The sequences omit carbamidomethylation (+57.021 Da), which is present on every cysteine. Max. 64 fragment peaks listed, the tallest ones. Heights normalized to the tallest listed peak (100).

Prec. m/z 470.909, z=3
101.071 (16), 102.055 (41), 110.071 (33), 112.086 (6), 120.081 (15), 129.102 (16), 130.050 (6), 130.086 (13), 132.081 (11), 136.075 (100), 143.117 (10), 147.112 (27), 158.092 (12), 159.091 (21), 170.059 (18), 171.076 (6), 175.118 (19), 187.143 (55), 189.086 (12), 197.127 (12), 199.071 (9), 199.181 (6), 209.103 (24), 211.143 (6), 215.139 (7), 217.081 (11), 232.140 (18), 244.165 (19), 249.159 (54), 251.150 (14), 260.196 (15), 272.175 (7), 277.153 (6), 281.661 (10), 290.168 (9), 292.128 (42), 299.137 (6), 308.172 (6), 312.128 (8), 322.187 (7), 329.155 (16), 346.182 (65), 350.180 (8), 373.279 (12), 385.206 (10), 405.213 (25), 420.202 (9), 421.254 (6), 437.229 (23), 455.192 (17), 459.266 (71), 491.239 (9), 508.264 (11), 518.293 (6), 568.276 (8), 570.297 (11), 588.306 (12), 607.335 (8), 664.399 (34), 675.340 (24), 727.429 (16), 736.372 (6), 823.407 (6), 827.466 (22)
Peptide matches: {"WLHAVESELNGR": "confident"}
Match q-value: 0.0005 | Observed mass: 1409.705 Da | Residues whose order the peaks leave open: W1-H3
Assignments: imm. E = 102.055 | imm. H = 110.071 | imm. R-NH3 = 112.086 | y1-NH3 = 158.092 | imm. W = 159.091 | y1 = 175.118 | y2 = 232.140 | a2 = 272.175 | internal-HAV = 308.172 | internal-LHA = 322.187 | y3-NH3 = 329.155 | y3 = 346.182 | internal-LHAV = 421.254 | b3 = 437.229 | y4 = 459.266 | b4 = 508.264 | y5-H2O = 570.297 | y5 = 588.306 | b5 = 607.335 | y6 = 675.340 | b6 = 736.372 | b7 = 823.407

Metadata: The enzyme used for digestion was trypsin. Acquired on Q Exactive with HCD.